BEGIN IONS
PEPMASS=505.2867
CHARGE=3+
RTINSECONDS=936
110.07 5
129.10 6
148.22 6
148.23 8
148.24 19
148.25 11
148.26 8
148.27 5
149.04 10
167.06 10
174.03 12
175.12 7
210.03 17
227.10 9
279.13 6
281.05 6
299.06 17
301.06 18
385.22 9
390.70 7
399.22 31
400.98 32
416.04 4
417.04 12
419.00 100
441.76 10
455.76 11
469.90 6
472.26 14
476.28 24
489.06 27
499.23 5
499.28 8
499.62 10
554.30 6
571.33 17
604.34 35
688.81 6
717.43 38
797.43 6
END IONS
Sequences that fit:
  ARKTNPEIQSTLR	90%
Bond coverage: 5 of 12; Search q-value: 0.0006; Protein match: Caspase-14 (CASP14, P31944); Location: 224-236; Protein's organism: Homo sapiens
Fragment annotation: [(175.12, "y1"), (390.70, "b7-17^2"), (399.22, "b7^2"), (455.76, "b8^2"), (472.26, "y8^2"), (476.28, "y4"), (499.28, "precursor-18^3"), (499.62, "precursor-17^3"), (554.30, "b5-17"), (571.33, "b5"), (604.34, "y5"), (717.43, "y6"), (797.43, "b7")]

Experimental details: Proteins were proteolysed with trypsin. These spectra were measured on Orbitrap Eclipse.